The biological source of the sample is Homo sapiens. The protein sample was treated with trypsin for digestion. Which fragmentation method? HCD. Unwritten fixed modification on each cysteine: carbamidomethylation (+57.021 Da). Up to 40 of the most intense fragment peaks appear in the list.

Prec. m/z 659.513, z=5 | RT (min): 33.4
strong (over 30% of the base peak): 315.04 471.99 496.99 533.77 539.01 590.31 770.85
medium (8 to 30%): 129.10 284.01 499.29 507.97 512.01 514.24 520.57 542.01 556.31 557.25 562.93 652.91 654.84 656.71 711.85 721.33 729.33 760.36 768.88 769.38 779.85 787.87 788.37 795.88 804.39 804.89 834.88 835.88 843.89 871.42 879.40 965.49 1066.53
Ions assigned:
mz,ion
499.29,y5
556.31,y6
965.49,y10
1066.53,y11
533.77,y11++
590.31,y12++
654.84,y13++
711.85,y14++
768.88,y15++
804.39,y16++
729.33,b12++
779.85,b13++
843.89,b14++
562.93,b14+++
879.40,b15++
129.10,y1-H2O
760.36,y15-NH3++
795.88,y16-NH3++
770.85,b13-H2O++
834.88,b14-H2O++
769.38,y15++ M+1
804.89,y16++ M+1
Top candidate: KFEQSHLHM(ox)SSETQANNELTTNGHGPPASK - 0.90
Monoisotopic mass: 3292.5167 Da; Explained intensity: 53%; Cleavages seen: 11 of 29; Protein match: DNA polymerase delta subunit 3 (POLD3, Q15054); Taxon: Homo sapiens; Measured neutral mass: 3292.529 Da